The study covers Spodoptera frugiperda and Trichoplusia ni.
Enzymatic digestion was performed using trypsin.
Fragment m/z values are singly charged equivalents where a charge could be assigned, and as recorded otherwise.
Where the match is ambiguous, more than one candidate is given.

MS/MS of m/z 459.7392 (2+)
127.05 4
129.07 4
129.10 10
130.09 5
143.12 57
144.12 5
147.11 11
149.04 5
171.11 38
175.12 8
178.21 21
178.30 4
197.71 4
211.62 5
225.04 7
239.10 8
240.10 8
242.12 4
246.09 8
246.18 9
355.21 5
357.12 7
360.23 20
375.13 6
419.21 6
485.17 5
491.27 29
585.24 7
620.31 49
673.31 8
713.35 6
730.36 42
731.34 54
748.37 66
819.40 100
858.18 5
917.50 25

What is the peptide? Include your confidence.
VAQEMNVK
Confidence in the match: 0.99

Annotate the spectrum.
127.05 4 unknown
129.07 4 unknown
129.10 10 y1-18
130.09 5 y1-17
143.12 57 a2
144.12 5 unknown
147.11 11 y1
149.04 5 unknown
171.11 38 b2
175.12 8 unknown
178.21 21 unknown
178.30 4 unknown
197.71 4 unknown
211.62 5 unknown
225.04 7 unknown
239.10 8 unknown
240.10 8 unknown
242.12 4 unknown
246.09 8 internal MN
246.18 9 y2
355.21 5 unknown
357.12 7 internal EMN-18
360.23 20 y3
375.13 6 internal EMN
419.21 6 unknown
485.17 5 unknown
491.27 29 y4
585.24 7 unknown
620.31 49 y5
673.31 8 unknown
713.35 6 unknown
730.36 42 y6-18
731.34 54 y6-17
748.37 66 y6
819.40 100 y7
858.18 5 unknown
917.50 25 unknown

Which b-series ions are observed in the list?
b2.